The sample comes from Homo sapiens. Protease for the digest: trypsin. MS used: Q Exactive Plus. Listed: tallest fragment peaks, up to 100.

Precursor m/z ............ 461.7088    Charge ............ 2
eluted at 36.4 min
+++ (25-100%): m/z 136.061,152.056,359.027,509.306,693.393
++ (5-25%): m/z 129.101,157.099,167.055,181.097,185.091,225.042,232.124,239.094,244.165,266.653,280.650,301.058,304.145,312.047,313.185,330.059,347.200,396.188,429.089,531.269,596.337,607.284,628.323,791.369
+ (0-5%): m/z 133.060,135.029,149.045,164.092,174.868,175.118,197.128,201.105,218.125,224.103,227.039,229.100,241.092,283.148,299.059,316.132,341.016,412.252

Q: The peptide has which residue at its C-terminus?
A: K, lysine.

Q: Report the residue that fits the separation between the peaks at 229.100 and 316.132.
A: The separation is 87.032, consistent with serine (S) at residue mass 87.032.

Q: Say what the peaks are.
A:
  129.10 y(1)-H2O
  201.11 a(2)
  229.10 b(2)
  244.17 y(2)
  304.15 y(5)++
  313.19 y(3)-H3PO4
  316.13 b(3)
  347.20 y(7)-H3PO4++
  396.19 y(7)++
  412.25 y(4)-H3PO4
  509.31 y(5)-H3PO4
  596.34 y(6)-H3PO4
  607.28 y(5)
  693.39 y(7)-H3PO4
  791.37 y(7)

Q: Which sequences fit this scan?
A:
* MPSPVS[Phospho]PK (confidence 99%)

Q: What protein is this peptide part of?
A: AF4/FMR2 family member 4 (AFF4, Q9UHB7), residues 1053 to 1060.

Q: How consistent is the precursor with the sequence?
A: Referenced to the computed m/z of 461.7088, the error is -0.1 ppm.

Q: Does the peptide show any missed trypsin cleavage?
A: The peptide contains none.